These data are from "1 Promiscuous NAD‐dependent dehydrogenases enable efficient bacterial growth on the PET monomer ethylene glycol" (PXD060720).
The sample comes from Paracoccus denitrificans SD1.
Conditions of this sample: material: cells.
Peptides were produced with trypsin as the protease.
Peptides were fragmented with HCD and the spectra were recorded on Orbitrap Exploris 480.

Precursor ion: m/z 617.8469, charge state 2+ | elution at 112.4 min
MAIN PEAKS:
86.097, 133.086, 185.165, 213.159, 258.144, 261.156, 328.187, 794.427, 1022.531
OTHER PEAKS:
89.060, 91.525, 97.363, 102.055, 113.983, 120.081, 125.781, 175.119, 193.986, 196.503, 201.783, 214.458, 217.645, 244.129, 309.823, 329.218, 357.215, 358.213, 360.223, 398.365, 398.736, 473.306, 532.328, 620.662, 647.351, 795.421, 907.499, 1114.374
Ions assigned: 175.119 = y1 +R; 532.328 = y4 +MIL; 647.351 = y5 +D; 794.427 = y6 +F; 907.499 = y7 +L; 1022.531 = y8 +D; 213.159 = b2 +VL; 328.187 = b3 +D; 185.165 = a2; 358.213 = MIL internal; 86.097 = imm L/I; 120.081 = imm F
Best hit: VLDLFDMILR
Chance of being right: 0.99
PTMs: none; Molecular formula: C57H95N13O15S; Mass error: +0.1 ppm; Backbone bonds with an ion: 6 of 9; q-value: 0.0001; Species: Paracoccus denitrificans; Precursor neutral mass: 1233.679 Da